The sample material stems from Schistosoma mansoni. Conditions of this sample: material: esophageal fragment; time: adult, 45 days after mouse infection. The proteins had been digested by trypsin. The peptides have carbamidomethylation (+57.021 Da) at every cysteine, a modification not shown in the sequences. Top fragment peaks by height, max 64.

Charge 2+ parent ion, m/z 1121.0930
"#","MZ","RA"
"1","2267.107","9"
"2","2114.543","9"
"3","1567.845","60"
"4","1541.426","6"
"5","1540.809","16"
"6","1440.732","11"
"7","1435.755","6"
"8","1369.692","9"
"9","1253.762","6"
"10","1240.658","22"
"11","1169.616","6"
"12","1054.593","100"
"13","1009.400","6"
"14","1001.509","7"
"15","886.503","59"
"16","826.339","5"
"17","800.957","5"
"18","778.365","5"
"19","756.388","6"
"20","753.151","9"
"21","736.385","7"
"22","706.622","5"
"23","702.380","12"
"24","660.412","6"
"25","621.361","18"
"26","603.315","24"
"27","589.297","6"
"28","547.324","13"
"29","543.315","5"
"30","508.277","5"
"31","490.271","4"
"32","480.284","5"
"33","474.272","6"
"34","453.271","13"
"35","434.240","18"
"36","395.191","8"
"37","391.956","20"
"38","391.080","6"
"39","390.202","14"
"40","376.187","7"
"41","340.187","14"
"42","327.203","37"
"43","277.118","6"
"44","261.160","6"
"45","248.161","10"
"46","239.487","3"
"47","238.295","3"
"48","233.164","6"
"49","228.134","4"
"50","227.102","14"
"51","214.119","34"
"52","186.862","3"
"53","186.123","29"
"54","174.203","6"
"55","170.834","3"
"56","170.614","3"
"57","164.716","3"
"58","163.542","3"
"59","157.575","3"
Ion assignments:
248.161 y2
434.240 y3
547.324 y4
660.412 y5
886.503 y7
1054.593 y9
1169.616 y10
1240.658 y11
1369.692 y12
1440.732 y13
214.119 b2
327.203 b3
474.272 b4
603.315 b5
702.380 b6
186.123 a2
227.102 internal PE
233.164 internal IF-CO
261.160 internal IF
277.118 internal FE
340.187 internal PEI
376.187 internal FEV
390.202 internal IFE
395.191 internal PAPE
453.271 internal PEIL
508.277 internal PAPEI
621.361 internal PAPEIL
First choice: NVIFEVVAEADPAPEILWTK, probability 99%
Molecular formula: C105H161N23O31; Precursor mass error: -0.6 ppm; Matched intensity: 67%; Bond coverage: 15 of 19; Measured neutral mass: 2240.171 Da